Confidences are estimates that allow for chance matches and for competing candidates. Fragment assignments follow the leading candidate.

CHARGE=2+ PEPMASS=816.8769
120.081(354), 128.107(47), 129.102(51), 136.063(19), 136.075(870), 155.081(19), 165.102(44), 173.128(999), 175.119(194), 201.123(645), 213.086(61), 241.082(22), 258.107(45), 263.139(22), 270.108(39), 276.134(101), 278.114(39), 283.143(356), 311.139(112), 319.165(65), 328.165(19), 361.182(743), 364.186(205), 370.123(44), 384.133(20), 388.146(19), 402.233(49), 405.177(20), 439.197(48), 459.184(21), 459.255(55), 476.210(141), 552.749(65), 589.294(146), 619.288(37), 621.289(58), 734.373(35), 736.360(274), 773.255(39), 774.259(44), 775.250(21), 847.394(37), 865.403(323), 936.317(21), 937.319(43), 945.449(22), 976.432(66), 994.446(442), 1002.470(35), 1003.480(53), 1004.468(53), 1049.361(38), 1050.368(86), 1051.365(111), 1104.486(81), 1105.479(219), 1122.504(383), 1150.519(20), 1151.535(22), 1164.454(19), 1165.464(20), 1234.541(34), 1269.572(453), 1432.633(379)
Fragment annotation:
y1 +R	175.12
y3 +GE	361.18
y4 +D	476.21
y5 +L	589.29
y6 +F	736.36
y7 +E	865.40
y8 +E	994.45
y9 +Q	1122.50
y10 +F	1269.57
y11 +Y	1432.63
b2 +TV	201.12
b3 +Y	364.19
y4-NH3	459.18
y7-H2O	847.39
y8-H2O	976.43
y9-H2O	1104.49
y9-NH3	1105.48
y9-H2O²⁺	552.75
a2	173.13
internal QE	258.11
internal VY	263.14
internal FQ	276.13
internal YF-CO	283.14
internal YF	311.14
internal FQE	405.18
internal YFQ	439.20
immonium F	120.08
immonium Y	136.08
Top hit: TVYFQEEFLDGER (confidence 99%)
Mods: none; Monoisotopic mass: 1631.7468 Da; Explained intensity: 84%; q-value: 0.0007; Species: Mus musculus; Order taken from the database: T1-V2, G11-E12

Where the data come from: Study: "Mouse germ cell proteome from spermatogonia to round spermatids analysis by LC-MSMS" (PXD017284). Sample origin: Mus musculus. The peptides come from proteins digested with trypsin. For these measurements the instrument was Q Exactive HF and fragmentation was done by HCD.